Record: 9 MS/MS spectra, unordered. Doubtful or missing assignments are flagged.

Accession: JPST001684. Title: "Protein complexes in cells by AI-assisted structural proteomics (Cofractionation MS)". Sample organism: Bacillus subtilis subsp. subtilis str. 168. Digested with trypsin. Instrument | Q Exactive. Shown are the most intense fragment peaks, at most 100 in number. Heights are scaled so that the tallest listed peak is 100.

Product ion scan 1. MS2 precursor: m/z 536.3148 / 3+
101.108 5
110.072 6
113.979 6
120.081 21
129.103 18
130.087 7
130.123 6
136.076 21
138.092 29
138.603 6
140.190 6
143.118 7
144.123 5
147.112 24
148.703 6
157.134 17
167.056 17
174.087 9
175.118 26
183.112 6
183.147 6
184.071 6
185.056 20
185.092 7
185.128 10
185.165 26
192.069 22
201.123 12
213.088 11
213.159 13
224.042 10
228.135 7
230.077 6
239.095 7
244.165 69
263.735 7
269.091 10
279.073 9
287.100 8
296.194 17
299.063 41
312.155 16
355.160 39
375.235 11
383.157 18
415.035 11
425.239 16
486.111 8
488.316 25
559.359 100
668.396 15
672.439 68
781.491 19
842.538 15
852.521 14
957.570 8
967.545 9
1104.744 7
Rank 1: no confident match
Observed mass: 1605.923 Da

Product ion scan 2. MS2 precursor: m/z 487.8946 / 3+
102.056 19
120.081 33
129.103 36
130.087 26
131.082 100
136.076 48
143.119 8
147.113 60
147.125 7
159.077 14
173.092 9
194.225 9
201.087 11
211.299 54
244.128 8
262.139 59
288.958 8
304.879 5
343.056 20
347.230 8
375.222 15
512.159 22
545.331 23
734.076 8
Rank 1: TGKYM[Oxidation]AFDAAQDK - 65%
Observed mass: 1460.662 Da
Ion assignments: 147.113 y1+, 262.139 y2+, 159.077 b2+, 129.103 y1-H2O+, 130.087 y1-NH3+, 244.128 y2-H2O+, 131.082 a2+, 120.081 imm F, 136.076 imm Y

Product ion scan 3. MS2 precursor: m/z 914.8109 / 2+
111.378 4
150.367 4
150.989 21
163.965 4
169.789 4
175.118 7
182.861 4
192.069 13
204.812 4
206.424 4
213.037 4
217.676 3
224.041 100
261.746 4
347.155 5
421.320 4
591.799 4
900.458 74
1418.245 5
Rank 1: no reliable match
Observed mass: 1827.607 Da

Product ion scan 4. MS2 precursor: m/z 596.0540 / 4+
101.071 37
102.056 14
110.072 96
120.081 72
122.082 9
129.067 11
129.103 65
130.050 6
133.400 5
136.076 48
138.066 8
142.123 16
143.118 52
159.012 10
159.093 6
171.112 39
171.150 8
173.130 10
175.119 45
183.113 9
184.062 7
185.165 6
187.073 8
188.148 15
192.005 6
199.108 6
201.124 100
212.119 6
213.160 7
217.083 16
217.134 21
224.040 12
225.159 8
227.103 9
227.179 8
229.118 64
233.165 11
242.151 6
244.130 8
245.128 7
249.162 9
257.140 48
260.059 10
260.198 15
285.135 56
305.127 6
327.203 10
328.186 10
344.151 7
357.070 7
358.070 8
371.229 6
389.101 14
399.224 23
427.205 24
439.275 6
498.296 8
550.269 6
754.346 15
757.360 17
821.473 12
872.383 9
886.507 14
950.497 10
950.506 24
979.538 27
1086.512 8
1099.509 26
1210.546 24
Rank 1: VEVAVVTDLDIQGGIDKSDHDR - 90%
Precursor error: -0.1 ppm; Protein: Sporulation-control protein spo0M (spo0M, P71088); Observed mass: 2380.187 Da
Ion assignments: 175.119 y1+, 427.205 y3+, 757.360 y6+, 872.383 y7+, 1099.509 y10+, 550.269 y10++, 229.118 b2+, 328.186 b3+, 399.224 b4+, 498.296 b5+, 1210.546 y11-NH3+, 201.124 a2+, 371.229 a4+, 101.071 imm Q, 102.056 imm E, 110.072 imm H

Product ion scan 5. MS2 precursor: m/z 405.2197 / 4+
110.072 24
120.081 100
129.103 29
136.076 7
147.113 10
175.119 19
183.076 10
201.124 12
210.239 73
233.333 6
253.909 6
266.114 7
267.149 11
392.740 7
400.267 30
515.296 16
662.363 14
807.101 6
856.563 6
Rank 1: not identified
Observed mass: 1616.850 Da

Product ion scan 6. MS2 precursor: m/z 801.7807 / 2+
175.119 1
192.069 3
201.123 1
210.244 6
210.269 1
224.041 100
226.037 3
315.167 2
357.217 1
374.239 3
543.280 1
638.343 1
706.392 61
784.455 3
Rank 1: unassigned
Observed mass: 1601.547 Da

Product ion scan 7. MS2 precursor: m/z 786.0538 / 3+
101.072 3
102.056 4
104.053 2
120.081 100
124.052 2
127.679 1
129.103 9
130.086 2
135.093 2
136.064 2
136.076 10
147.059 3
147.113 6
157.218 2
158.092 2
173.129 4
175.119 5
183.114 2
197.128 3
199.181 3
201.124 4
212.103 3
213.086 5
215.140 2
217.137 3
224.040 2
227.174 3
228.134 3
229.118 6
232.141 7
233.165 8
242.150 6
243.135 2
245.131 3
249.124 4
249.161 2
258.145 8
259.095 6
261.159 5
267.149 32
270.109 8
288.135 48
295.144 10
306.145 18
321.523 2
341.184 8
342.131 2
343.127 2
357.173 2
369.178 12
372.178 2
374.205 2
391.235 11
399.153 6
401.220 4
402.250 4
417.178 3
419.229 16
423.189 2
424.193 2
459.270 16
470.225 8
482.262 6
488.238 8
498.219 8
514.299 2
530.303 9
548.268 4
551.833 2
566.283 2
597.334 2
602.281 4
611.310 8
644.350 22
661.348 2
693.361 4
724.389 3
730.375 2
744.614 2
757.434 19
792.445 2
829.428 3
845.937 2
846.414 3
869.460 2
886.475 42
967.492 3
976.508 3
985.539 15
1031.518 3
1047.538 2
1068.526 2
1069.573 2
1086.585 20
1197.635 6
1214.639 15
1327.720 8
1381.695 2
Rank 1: FFEEIC[+71.0371]LLDQAFVKNPDEK - 90%
Protein: Elongation factor Ts (tsf, P80700); Observed mass: 2355.140 Da
Ion assignments: 147.113 y1+, 488.238 y4+, 602.281 y5+, 730.375 y6+, 829.428 y7+, 976.508 y8+, 1047.538 y9+, 845.937 y14++, 1031.518 y17++, 295.144 b2+, 424.193 b3+, 129.103 y1-H2O+, 130.086 y1-NH3+, 258.145 y2-H2O+, 470.225 y4-H2O+, 357.173 y6-NH3++, 693.361 y12-H2O++, 267.149 a2+, 342.131 int(PDE), 372.178 int(EEI), 401.220 int(IC[+71.0371]L), 101.072 imm Q, 102.056 imm E, 120.081 imm F

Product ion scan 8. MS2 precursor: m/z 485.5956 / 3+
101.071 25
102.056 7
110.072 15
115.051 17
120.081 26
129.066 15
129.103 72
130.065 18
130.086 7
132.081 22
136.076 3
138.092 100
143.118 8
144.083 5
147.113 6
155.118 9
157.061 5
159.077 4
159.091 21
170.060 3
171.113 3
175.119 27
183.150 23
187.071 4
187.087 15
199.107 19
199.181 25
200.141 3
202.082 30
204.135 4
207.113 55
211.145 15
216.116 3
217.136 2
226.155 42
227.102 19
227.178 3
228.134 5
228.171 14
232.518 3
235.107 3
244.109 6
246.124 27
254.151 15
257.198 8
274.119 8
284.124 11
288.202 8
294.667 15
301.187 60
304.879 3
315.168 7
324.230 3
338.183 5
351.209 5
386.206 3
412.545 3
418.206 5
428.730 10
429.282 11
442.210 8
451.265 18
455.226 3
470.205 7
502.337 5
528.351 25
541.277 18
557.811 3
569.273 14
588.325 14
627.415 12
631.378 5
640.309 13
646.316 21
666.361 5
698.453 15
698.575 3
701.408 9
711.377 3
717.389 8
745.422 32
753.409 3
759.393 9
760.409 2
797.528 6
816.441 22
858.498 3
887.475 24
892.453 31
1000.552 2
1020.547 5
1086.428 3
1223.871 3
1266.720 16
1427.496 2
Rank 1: not identified
Observed mass: 1453.765 Da

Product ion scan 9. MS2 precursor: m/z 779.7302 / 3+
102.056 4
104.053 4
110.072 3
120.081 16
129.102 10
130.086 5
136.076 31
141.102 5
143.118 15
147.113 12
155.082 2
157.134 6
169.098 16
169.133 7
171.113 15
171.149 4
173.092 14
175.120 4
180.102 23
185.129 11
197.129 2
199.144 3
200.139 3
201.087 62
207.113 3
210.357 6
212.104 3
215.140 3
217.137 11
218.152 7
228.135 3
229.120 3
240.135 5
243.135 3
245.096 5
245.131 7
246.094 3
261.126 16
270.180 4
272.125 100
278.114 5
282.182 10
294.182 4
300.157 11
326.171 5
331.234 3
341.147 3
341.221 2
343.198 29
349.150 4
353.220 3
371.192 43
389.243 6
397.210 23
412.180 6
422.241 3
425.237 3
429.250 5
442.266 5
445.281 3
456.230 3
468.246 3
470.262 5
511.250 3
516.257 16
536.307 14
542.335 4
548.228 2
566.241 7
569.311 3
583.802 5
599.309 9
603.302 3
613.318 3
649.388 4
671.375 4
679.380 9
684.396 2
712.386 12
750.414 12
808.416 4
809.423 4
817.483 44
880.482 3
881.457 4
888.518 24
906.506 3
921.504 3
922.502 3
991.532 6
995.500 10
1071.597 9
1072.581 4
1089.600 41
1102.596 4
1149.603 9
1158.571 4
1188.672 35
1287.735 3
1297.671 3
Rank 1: IALEEGVPAIDAYNMASFNIAK - 99%
Precursor error: -1.5 ppm; Protein: Putative adenine deaminase YerA (yerA, O34909); Observed mass: 2336.169 Da
Ion assignments: 147.113 y1+, 218.152 y2+, 331.234 y3+, 445.281 y4+, 679.380 y6+, 750.414 y7+, 881.457 y8+, 995.500 y9+, 1158.571 y10+, 185.129 b2+, 613.318 b6+, 712.386 b7+, 880.482 b9+, 129.102 y1-H2O+, 130.086 y1-NH3+, 200.139 y2-H2O+, 157.134 a2+, 684.396 a7+, 102.056 imm E, 104.053 imm M, 120.081 imm F, 136.076 imm Y